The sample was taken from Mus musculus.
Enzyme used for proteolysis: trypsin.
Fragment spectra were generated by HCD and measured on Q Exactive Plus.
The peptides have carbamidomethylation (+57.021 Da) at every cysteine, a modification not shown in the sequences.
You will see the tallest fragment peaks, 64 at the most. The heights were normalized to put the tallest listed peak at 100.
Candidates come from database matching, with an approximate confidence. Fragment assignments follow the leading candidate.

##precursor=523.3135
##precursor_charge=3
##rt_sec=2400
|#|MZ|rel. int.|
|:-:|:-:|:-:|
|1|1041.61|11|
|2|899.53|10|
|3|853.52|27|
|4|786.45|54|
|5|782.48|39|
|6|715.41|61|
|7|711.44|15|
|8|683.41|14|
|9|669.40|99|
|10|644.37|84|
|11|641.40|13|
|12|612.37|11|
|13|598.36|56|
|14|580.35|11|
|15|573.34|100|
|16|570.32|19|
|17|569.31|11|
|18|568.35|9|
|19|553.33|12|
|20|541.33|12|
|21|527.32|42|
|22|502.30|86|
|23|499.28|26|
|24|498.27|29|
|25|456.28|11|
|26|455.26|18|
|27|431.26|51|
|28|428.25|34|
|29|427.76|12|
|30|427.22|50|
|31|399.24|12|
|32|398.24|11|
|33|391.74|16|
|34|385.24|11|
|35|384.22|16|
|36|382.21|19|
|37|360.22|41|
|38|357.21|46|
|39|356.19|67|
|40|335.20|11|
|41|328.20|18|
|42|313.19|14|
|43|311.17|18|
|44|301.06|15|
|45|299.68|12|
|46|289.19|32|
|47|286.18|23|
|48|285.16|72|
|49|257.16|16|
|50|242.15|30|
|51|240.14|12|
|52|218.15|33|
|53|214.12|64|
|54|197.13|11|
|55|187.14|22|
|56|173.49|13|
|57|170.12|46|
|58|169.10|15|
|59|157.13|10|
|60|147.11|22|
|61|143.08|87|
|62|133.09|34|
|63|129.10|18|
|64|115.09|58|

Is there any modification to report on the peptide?
Yes, list hydroxyisobutyrylation on K5.

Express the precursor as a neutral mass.
Result 1566.919 Da; calc: (m/z − 1.00728) × 3.

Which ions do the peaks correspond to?
573.34 is y7 | 669.40 is b7 | 143.08 is b2 | 502.30 is y6 | 644.37 is y8 | 285.16 is int AAAA | 214.12 is int AAA | 715.41 is y9 | 115.09 is a2 | 598.36 is b6 | 786.45 is y10 | 431.26 is y5 | 357.21 is int AK(+86.04)A | 527.32 is b5 | 360.22 is y4 | 782.48 is b8 | 218.15 is y2 | 289.19 is y3 | 242.15 is b3 | 853.52 is b9 | 147.11 is y1 | 129.10 is y1-18 | 391.74 is b8^2 | 313.19 is b4 | 641.40 is a7 | 299.68 is b6^2 | 335.20 is b7^2 | 456.28 is int AVAK(+86.04) | 1041.61 is y13 | 580.35 is b6-18 | 899.53 is y11

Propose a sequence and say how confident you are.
{"AAVAK(+86.04)AAIAAAAAAAAAK": "probable"}

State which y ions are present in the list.
y1, y2, y3, y4, y5, y6, y7, y8, y9, y10, y11 and y13.

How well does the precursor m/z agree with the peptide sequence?
Error +5.9 ppm vs. calculated m/z 523.3104.